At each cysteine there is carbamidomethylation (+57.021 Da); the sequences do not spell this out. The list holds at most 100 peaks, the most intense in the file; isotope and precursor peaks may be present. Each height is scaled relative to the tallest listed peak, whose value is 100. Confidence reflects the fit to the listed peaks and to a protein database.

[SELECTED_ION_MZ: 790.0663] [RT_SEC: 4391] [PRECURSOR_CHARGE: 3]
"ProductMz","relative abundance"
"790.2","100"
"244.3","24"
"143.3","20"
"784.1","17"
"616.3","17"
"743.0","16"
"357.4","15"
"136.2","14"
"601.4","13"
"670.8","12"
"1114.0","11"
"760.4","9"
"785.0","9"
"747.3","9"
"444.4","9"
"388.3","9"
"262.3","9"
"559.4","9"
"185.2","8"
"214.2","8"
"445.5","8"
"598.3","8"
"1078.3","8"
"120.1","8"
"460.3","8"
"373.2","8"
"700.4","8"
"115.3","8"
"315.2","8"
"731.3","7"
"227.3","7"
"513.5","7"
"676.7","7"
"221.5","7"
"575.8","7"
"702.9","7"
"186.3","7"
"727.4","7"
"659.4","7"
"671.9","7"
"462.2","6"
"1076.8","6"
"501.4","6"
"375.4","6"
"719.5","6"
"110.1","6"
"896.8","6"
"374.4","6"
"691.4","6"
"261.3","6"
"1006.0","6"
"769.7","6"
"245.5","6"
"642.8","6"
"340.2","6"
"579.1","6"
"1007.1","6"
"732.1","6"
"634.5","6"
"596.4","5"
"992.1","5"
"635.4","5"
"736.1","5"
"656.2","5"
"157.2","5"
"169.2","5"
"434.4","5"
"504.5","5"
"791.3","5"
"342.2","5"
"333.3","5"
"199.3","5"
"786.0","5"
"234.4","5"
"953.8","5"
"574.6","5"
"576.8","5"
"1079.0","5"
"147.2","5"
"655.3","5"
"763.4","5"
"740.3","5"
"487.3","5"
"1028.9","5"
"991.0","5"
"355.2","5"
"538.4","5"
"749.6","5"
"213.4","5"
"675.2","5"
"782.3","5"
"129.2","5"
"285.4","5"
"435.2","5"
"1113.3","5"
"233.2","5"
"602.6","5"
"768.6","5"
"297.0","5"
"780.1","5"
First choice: unassigned
Observed mass: 2367.177 Da

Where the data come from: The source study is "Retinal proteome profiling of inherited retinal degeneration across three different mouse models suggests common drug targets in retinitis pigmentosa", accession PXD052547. Sample species: Mus musculus. Protease: trypsin. Precursors were fragmented using HCD; instrument: Orbitrap Fusion Lumos. Fragments were measured at unit resolution, so match them within 0.5 m/z.